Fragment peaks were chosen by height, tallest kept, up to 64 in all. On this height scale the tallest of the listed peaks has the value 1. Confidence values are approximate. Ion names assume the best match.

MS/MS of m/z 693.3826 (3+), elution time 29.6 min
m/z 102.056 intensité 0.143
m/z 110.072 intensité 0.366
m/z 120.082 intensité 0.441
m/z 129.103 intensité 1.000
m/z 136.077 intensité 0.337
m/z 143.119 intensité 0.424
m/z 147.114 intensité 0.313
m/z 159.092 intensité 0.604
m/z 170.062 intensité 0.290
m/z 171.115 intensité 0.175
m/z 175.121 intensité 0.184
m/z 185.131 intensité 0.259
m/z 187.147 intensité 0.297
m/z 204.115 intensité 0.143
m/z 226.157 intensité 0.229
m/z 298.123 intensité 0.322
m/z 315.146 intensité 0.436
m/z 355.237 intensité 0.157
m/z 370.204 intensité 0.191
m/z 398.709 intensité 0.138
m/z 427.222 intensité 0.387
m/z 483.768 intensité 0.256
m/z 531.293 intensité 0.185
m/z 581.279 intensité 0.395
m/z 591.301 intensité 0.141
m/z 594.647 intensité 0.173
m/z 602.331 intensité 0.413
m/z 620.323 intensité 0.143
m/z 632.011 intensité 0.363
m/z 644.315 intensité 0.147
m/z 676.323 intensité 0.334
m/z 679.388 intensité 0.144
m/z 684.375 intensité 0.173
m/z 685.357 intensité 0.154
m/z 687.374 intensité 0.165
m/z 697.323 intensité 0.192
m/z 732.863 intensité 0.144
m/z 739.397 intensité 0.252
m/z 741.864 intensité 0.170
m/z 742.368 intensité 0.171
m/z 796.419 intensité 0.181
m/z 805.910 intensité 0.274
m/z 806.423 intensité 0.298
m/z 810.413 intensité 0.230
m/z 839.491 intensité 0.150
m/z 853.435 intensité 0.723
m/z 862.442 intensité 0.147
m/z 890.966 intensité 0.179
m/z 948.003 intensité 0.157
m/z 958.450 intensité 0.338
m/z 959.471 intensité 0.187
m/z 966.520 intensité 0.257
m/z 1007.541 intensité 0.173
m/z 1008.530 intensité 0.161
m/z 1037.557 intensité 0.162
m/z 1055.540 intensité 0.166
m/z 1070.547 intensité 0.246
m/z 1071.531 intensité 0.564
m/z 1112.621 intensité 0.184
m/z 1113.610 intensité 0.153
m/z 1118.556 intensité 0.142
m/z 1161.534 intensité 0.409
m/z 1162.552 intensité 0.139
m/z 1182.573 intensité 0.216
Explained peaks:
175.121: y1+
531.293: y5+
602.331: y6+
739.397: y7+
370.204: y7++
796.419: y8+
398.709: y8++
853.435: y9+
427.222: y9++
966.520: y10+
483.768: y10++
1037.557: y11+
620.323: y13++
741.864: y15++
805.910: y16++
890.966: y18++
632.011: y19+++
185.131: b2+
355.237: b4+
1112.621: b11+
732.863: y15-H2O++
687.374: p-H2O+++
102.056: imm(E)
110.072: imm(H)
742.368: y15++ isotope
Peptide candidates:
- LALGLKQDMAALGGHAEGIGR (confidence 99%)
PTMs: none
Monoisotopic mass: 2077.1102 Da
Cleavages seen: 14 of 20
Residues the ladder does not order: L1-A2, Q7-D8, M9-A10, E17-G20

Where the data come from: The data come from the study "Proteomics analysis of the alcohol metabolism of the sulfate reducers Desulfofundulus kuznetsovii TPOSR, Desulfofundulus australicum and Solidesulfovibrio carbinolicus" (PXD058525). Experimental condition: material: cells; genotype: wild type; treatment: electron donor: methanol; dose: 20 mM; medium: sulfate basal medium with cobalt and vitamin B12; time: mid-exponential phase. The protease used was trypsin. MS instrument: Orbitrap Exploris 480 | fragmentation: HCD.